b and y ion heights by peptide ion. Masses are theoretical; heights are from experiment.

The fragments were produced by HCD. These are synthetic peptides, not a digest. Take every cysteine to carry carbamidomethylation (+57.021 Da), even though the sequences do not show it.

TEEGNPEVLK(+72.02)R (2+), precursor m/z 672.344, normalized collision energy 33
175.12(9) = y1
231.10(25) = b2
360.14(6) = b3
375.24(6) = y2
407.25(11) = y6(2+)
417.16(2) = b4
488.32(13) = y3
531.20(3) = b5
587.39(14) = y4
716.43(7) = y5
813.48(100) = y6
856.37(1) = b8
927.53(9) = y7
984.55(25) = y8
1113.59(28) = y9
1242.63(1) = y10

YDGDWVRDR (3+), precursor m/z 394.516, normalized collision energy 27
175.12(10) = y1
223.63(2) = y3(2+)
273.16(3) = y4(2+)
279.10(3) = b2
290.15(2) = y2
366.20(38) = y5(2+)
423.71(3) = y6(2+)
452.23(79) = y7(2+)
509.74(100) = y8(2+)

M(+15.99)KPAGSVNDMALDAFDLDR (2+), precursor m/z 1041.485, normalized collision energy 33
175.12(54) = y1
276.14(18) = b2
290.15(8) = y2
403.23(59) = y3
518.26(11) = y4
518.26(11) = y9(2+)
588.28(3) = b6
641.29(14) = y11(2+)
665.33(9) = y5
736.36(100) = y6
851.39(29) = y7
903.92(35) = y17(2+)
964.47(29) = y8
967.97(9) = y18(2+)
1035.51(44) = y9
1118.50(4) = b11
1166.55(70) = y10
1281.58(27) = y11
1395.62(66) = y12
1494.69(21) = y13
1581.72(14) = y14
1638.74(30) = y15
1709.78(21) = y16
1806.83(71) = y17

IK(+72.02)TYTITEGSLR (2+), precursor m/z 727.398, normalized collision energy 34
175.12(16) = y1
288.20(3) = y2
314.21(28) = b2
375.24(2) = y3
415.26(9) = b3
432.26(8) = y4
561.30(3) = y5
662.35(18) = y6
670.86(1) = y11(2+)
775.43(14) = y7
876.48(25) = y8
1022.54(2) = b8
1039.54(33) = y9
1140.59(100) = y10
1340.71(5) = y11

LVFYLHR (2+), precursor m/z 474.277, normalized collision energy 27
175.12(7) = y1
213.16(33) = b2
294.67(2) = y4(2+)
312.18(8) = y2
360.23(5) = b3
368.20(38) = y5(2+)
417.73(10) = y6(2+)
425.26(18) = y3
523.29(1) = b4
588.33(29) = y4
735.39(100) = y5
834.46(8) = y6

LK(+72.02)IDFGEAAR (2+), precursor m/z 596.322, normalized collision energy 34
175.12(67) = y1
246.16(4) = y2
314.21(50) = b2
317.19(10) = y3
427.29(5) = b3
503.26(15) = y5
650.33(52) = y6
689.39(20) = b5
765.35(65) = y7
878.44(100) = y8
1078.55(11) = y9

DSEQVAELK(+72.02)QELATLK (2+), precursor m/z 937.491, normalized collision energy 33
147.11(21) = y1
203.07(11) = b2
260.20(11) = y2
332.11(20) = b3
361.24(22) = y3
432.28(22) = y4
460.17(47) = b4
545.37(17) = y5
559.24(23) = b5
630.27(8) = b6
674.41(22) = y6
759.32(8) = b7
802.47(25) = y7
872.40(5) = b8
1002.58(46) = y8
1072.52(3) = b9
1115.67(40) = y9
1244.71(42) = y10
1315.75(100) = y11
1414.82(28) = y12
1542.87(3) = y13

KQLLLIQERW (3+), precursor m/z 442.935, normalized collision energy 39
205.10(11) = y1
257.16(13) = b2
361.20(25) = y2
370.24(40) = b3
483.33(55) = b4
490.24(37) = y3
596.41(40) = b5
618.30(100) = y4
709.50(2) = b6
731.38(22) = y5
844.47(3) = y6

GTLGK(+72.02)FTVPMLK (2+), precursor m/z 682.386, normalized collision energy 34
147.11(8) = y1
159.08(4) = b2
260.20(15) = y2
272.16(2) = b3
329.18(3) = b4
391.24(5) = y3
488.29(100) = y4
518.30(3) = y8(2+)
529.30(2) = b5
587.36(8) = y5
688.41(18) = y6
777.41(1) = b7
835.47(41) = y7
1035.59(8) = y8
1092.61(21) = y9
1205.70(3) = y10

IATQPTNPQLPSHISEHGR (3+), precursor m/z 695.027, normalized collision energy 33
175.12(49) = y1
185.13(37) = b2
286.18(16) = b3
369.20(11) = y3
418.21(6) = y7(2+)
585.27(12) = y5
679.35(42) = y12(2+)
698.36(10) = y6
736.37(12) = y13(2+)
835.42(49) = y7
835.42(49) = y15(2+)
1019.50(100) = y9
1132.59(18) = y10
1357.70(14) = y12

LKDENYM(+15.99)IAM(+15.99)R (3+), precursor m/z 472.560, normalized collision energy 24
175.12(6) = y1
197.10(4) = y3(2+)
242.19(8) = b2
253.64(5) = y4(2+)
322.15(11) = y2
327.16(12) = y5(2+)
357.21(3) = b3
382.18(11) = b6(2+)
393.19(77) = y3
408.69(15) = y6(2+)
455.70(15) = b7(2+)
465.71(2) = y7(2+)
486.26(3) = b4
506.28(100) = y4
600.30(19) = b5
651.79(18) = y10(2+)
653.31(27) = y5
763.36(36) = b6
816.37(3) = y6
910.40(18) = b7
1023.48(1) = b8

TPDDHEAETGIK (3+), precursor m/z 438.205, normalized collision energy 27
147.11(19) = y1
199.11(4) = b2
260.20(2) = y2
283.61(6) = b5(2+)
317.22(4) = y3
348.14(5) = b6(2+)
383.65(2) = b7(2+)
418.27(12) = y4
429.16(1) = b4
442.73(11) = y8(2+)
448.18(2) = b8(2+)
500.24(15) = y9(2+)
547.31(9) = y5
557.75(44) = y10(2+)
566.22(4) = b5
606.28(100) = y11(2+)
618.35(19) = y6
747.39(13) = y7
766.30(1) = b7
884.45(3) = y8
895.34(2) = b8
999.47(2) = y9
1053.41(3) = b10
1114.50(2) = y10

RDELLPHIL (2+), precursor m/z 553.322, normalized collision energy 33
132.10(3) = y1
245.19(7) = y2
272.14(2) = b2
314.18(7) = b5(2+)
362.70(8) = b6(2+)
382.24(2) = y3
401.18(3) = b3
431.23(83) = b7(2+)
479.30(8) = y4
487.77(9) = b8(2+)
514.26(11) = b4
627.35(100) = b5
724.40(16) = b6
861.46(27) = b7